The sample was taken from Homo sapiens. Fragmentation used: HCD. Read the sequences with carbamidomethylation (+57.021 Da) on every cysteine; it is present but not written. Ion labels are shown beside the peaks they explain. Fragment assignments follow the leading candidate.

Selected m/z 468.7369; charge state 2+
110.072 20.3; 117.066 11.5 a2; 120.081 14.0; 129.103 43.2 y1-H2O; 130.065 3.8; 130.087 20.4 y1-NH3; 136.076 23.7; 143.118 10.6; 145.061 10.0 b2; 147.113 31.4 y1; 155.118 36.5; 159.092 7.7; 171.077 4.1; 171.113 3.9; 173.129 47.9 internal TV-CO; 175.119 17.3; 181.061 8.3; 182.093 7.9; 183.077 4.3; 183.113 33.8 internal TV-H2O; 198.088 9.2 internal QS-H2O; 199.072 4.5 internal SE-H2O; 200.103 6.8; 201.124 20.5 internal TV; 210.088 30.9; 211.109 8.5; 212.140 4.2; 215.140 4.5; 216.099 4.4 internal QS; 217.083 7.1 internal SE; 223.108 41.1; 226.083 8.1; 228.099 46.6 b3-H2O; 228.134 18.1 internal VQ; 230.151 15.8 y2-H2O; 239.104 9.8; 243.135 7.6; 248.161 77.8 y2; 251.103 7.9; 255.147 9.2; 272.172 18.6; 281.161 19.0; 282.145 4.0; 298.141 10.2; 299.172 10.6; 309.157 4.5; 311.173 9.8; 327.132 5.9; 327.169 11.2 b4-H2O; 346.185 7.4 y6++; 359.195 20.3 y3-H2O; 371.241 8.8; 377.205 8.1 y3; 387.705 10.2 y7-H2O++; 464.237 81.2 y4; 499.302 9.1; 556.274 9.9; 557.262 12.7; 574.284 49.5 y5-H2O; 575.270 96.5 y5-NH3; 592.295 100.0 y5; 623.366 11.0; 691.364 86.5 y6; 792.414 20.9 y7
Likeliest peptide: GSTVQSETK
Conf.: 0.99
Monoisotopic mass: 935.4560 Da | Precursor error: +3.5 ppm | Observed mass: 935.459 Da | Order not fixed by the main ion series: G1-S2